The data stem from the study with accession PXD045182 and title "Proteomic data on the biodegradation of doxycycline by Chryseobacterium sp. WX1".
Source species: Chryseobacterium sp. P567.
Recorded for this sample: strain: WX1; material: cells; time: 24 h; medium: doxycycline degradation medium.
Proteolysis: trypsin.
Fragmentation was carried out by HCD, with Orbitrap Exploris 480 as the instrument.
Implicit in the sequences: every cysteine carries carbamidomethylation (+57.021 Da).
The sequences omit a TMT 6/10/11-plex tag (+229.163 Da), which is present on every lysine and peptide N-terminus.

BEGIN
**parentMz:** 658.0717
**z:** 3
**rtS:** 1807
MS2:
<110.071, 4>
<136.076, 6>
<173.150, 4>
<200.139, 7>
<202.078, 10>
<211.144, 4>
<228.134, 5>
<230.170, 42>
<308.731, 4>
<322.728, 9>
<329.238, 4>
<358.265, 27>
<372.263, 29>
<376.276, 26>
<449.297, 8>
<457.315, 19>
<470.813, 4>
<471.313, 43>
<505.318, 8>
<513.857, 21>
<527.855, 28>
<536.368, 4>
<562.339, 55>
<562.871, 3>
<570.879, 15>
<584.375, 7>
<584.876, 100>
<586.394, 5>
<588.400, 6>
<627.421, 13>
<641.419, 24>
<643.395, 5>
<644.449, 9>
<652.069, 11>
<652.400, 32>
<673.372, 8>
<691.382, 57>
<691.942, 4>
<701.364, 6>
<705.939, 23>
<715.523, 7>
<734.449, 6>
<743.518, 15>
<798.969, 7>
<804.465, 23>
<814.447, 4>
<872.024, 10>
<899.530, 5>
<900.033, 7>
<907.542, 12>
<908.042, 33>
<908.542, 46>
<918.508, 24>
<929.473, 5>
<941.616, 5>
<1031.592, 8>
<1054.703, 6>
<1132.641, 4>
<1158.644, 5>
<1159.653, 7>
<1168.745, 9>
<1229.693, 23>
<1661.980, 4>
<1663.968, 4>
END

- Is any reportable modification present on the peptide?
  No, none to report.

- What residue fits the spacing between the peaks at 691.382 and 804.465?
  The residue mass of leucine or isoleucine (L/I) is 113.084, which matches the gap of 113.083.

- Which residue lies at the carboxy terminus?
  Lysine (K).

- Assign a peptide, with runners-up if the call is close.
  GKVPTLNIEGEK [99%]

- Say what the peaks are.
  200.139 -> internal LN-28; 228.134 -> internal LN; 230.170 -> tag ion; 322.728 -> b2^2; 358.265 -> y1-18; 372.263 -> b3^2; 376.276 -> y1; 471.313 -> b5^2; 505.318 -> y2; 527.855 -> b6^2; 562.339 -> y3; 584.876 -> b7^2; 627.421 -> b2-17; 641.419 -> b8^2; 644.449 -> b2; 652.069 -> parent-18^3; 652.400 -> parent-17^3; 673.372 -> y4-18; 691.382 -> y4; 705.939 -> b9^2; 715.523 -> a3; 734.449 -> b10^2; 743.518 -> b3; 798.969 -> b11^2; 804.465 -> y5; 918.508 -> y6; 941.616 -> b5; 1031.592 -> y7; 1054.703 -> b6; 1132.641 -> y8; 1168.745 -> b7; 1229.693 -> y9

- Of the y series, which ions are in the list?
  y1, y2, y3, y4, y5, y6, y7, y8 and y9.